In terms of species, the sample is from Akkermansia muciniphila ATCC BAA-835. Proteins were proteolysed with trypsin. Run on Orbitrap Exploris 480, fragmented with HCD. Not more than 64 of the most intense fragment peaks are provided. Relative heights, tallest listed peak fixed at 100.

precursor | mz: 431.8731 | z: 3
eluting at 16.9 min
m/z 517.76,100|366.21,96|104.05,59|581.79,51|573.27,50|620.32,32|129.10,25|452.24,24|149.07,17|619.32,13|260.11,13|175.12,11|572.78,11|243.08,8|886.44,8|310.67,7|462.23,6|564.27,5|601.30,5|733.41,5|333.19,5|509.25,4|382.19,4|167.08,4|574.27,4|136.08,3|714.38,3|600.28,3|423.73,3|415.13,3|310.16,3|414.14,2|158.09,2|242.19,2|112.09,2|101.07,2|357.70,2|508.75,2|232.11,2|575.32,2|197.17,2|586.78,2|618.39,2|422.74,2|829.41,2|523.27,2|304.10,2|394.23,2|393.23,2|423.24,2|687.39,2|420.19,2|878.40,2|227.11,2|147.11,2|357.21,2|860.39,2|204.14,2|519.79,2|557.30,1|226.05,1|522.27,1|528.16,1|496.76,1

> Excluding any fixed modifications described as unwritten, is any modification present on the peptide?
Nope.

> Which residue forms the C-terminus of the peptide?
Arginine, symbol R.

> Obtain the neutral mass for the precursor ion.
1292.597 Da, from (m/z − 1.00728) × 3.

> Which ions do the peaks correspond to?
101.07 -> imm Q, 104.05 -> imm M, 112.09 -> imm R-NH3, 158.09 -> y1-NH3, 175.12 -> y1, 232.11 -> a2, 243.08 -> b2-NH3, 260.11 -> b2, 304.10 -> internal MGD, 333.19 -> y3, 357.21 -> y6-H2O++, 357.70 -> y6-NH3++, 366.21 -> y6++, 423.73 -> y7++, 452.24 -> y8++, 462.23 -> y4, 508.75 -> y9-H2O++, 509.25 -> y9-NH3++, 517.76 -> y9++, 572.78 -> y10-H2O++, 573.27 -> y10-NH3++, 581.79 -> y10++, 601.30 -> y5-NH3, 714.38 -> y6-NH3, 829.41 -> y7-NH3, 886.44 -> y8-NH3

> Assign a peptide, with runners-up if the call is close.
MQMGDLREASR (confidence 99%)

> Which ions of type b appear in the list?
b2.

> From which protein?
Uncharacterized protein (Amuc_1717, B2UMH9), residues 330 to 340.

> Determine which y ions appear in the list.
y1, y3, y4, y6, y7, y8, y9 and y10.

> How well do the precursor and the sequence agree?
Calculation gives m/z 431.8728, hence an error of +0.7 ppm.